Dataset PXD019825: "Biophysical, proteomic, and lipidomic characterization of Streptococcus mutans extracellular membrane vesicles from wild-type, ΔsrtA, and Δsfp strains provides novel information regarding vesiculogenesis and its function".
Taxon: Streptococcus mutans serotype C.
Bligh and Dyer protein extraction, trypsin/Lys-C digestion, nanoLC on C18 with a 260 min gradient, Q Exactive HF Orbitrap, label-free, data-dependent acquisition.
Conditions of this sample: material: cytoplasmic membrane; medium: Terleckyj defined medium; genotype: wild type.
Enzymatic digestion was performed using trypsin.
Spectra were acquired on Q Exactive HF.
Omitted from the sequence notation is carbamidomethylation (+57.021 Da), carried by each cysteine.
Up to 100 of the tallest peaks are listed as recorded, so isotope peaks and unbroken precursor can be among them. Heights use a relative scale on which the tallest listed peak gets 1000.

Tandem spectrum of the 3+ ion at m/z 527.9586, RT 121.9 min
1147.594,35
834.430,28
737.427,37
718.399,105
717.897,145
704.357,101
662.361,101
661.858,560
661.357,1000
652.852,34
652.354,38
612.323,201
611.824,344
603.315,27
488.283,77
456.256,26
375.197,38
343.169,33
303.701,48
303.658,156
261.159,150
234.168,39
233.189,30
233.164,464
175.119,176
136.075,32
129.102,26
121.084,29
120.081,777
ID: FLVAQALLSELAER with a sodium ion in place of a proton (+21.982 Da); the site is not settled
Conf.: 40%
Observed mass: 1580.854 Da
Ions assigned: 120.081 -> F immonium; 121.084 -> F immonium M+1; 175.119 -> y_1; 233.164 -> a_2; 234.168 -> a_2 M+1; 261.159 -> b_2; 375.197 -> y_3; 488.283 -> y_4; 603.315 -> y_11-NH3++; 611.824 -> y_11++; 612.323 -> y_11++ M+1; 652.354 -> y_12-H2O++; 652.852 -> y_12-H2O++ M+1; 661.357 -> y_12++; 661.858 -> y_12++ M+1; 662.361 -> y_12++ M+2; 717.897 -> y_13++; 718.399 -> y_13++ M+1